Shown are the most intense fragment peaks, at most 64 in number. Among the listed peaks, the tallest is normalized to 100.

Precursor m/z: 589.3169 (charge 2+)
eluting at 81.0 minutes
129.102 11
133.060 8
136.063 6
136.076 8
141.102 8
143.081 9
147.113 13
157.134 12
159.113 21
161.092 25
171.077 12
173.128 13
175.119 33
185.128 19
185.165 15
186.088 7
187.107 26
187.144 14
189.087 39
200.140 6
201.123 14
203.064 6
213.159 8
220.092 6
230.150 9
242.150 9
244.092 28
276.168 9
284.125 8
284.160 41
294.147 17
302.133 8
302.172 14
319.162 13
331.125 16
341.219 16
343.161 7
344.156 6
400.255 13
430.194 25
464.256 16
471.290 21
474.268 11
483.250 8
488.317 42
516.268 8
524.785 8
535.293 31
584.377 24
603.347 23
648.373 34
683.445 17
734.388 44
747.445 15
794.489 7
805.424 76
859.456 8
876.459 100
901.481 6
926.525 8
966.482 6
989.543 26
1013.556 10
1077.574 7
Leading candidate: TSLAAMDLVTR
How sure: 0.99
Other contenders: n/a
Matched intensity: 52% | Order not fixed by the main ion series: T1-S2, L8-V9
Fragment assignments: 143.081 -> int. AA, 157.134 -> int. LA-CO, 161.092 -> a2, 171.077 -> b2-H2O, 173.128 -> int. SL-CO, 175.119 -> y1, 185.128 -> int. LA, 185.165 -> int. LV-CO, 189.087 -> b2, 201.123 -> int. SL, 213.159 -> int. LV, 276.168 -> y2, 284.160 -> b3-H2O, 302.172 -> b3, 471.290 -> y4-NH3, 488.317 -> y4, 603.347 -> y5, 734.388 -> y6, 805.424 -> y7, 876.459 -> y8, 989.543 -> y9

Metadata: The sample comes from Cupriavidus metallidurans CH34. Experimental condition: medium: Tris-buffered mineral salt medium with sodium gluconate. Digestion protease: trypsin. How were the spectra acquired? On Orbitrap Exploris 480, using HCD.